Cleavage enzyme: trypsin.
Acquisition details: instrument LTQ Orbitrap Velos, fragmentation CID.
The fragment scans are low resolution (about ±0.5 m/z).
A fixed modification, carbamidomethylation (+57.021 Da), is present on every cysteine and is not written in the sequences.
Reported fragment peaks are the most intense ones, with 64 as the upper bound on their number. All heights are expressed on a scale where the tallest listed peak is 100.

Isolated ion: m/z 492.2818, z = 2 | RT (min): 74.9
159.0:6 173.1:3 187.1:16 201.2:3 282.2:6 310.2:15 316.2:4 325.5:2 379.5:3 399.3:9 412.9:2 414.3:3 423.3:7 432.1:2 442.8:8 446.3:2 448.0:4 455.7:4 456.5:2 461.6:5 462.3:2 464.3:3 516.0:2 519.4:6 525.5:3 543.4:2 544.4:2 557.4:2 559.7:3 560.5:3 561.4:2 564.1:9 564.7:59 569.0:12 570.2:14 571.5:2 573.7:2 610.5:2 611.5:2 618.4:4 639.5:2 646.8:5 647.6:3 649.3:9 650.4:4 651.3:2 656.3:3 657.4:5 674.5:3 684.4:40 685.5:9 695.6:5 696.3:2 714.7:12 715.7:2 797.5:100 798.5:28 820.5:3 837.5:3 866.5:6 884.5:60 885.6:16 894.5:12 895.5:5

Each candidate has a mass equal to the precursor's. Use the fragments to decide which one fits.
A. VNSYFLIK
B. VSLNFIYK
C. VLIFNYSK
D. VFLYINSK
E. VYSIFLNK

B, VSLNFIYK. A count of matched b and y ions gives 5 for A, 13 for B, 3 for C, 4 for D and 4 for E.

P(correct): 99%
Peaks accounted for:
159.0 → a2
187.1 → b2
282.2 → b3-H2O
310.2 → y2
399.3 → y6^2+
414.3 → b4
423.3 → y3
543.4 → b5-H2O
561.4 → b5
570.2 → y4
656.3 → b6-H2O
657.4 → b6-NH3
674.5 → b6
684.4 → y5
685.5 → y5 M+1
797.5 → y6
798.5 → y6 M+1
820.5 → b7-NH3
837.5 → b7
866.5 → y7-H2O
884.5 → y7
885.6 → y7 M+1